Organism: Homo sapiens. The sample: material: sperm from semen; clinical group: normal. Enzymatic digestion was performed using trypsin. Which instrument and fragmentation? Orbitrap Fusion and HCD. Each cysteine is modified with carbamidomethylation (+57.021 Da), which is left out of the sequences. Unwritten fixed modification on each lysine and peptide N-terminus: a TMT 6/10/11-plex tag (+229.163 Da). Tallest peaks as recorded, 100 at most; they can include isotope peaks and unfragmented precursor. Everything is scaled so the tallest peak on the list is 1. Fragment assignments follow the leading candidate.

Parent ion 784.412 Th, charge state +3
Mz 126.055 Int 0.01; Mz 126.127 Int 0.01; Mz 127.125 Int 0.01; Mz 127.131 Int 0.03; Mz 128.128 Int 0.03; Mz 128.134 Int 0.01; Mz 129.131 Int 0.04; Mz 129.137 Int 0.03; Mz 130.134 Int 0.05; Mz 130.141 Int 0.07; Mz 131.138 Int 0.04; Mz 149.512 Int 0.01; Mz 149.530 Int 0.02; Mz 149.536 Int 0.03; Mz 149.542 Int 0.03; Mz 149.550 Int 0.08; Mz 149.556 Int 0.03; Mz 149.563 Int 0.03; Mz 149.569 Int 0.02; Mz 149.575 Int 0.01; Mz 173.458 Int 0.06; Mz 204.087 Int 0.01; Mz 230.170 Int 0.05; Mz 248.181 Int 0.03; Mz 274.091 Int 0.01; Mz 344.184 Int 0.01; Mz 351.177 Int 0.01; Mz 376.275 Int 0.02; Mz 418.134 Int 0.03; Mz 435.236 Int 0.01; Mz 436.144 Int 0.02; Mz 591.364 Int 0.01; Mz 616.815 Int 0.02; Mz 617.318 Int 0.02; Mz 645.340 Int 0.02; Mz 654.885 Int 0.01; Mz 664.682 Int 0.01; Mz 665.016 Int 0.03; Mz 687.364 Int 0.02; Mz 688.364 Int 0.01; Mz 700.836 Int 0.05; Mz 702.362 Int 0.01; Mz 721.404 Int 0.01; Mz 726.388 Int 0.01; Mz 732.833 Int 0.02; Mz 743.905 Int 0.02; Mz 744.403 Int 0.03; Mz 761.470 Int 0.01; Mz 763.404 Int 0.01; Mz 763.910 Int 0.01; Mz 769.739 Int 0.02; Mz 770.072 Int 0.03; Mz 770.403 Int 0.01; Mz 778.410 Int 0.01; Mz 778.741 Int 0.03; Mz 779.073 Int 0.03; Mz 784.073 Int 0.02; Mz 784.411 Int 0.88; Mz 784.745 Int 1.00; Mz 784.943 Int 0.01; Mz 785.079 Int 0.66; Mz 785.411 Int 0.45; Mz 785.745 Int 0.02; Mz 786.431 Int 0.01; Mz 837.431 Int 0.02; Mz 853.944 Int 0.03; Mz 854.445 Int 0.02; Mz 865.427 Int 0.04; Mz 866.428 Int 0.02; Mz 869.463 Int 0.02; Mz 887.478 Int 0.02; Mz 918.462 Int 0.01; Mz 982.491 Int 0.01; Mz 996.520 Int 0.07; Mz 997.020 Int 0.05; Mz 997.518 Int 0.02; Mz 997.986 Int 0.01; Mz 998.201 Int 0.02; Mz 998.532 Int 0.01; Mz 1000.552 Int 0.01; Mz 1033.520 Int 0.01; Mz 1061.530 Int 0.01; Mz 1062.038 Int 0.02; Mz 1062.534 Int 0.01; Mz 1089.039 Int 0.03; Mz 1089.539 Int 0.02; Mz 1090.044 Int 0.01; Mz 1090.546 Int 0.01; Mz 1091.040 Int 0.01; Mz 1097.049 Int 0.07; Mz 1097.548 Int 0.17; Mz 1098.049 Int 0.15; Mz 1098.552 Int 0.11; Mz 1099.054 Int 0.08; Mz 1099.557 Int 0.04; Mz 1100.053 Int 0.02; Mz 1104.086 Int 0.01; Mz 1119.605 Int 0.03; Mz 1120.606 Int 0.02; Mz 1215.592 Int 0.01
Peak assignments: 126.127 = reporter | 127.125 = reporter | 127.131 = reporter | 128.128 = reporter | 128.134 = reporter | 129.131 = reporter | 129.137 = reporter | 130.134 = reporter | 130.141 = reporter | 131.138 = reporter | 230.170 = cleaved tag | 376.275 = y1 | 591.364 = y3 | 616.815 = b10++ | 617.318 = b10++ isotope | 645.340 = b4 | 702.362 = b5 | 743.905 = y12++ | 744.403 = y12++ isotope | 761.470 = y5 | 778.410 = precursor-H2O+++ | 778.741 = precursor-NH3+++ | 779.073 = precursor-NH3+++ isotope | 784.411 = precursor+++ | 784.745 = precursor+++ isotope | 785.079 = precursor+++ 2nd isotope | 785.411 = precursor+++ 3rd isotope | 837.431 = a6 | 853.944 = y14++ | 854.445 = y14++ isotope | 865.427 = b6 | 866.428 = b6 isotope | 918.462 = y15++ | 982.491 = y16++ | 1119.605 = y8 | 1120.606 = y8 isotope | 1215.592 = b10-NH3
Proposed peptide: GTQEGYPGGRPTCAVNTK (firm, 99%)
Mods: only the fixed ones
Explained intensity: 68%
Cleavages seen: 9 of 17
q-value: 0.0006
Protein match: Protein Shroom3 (SHROOM3, Q8TF72)
Protein positions: 683-700
Species: Homo sapiens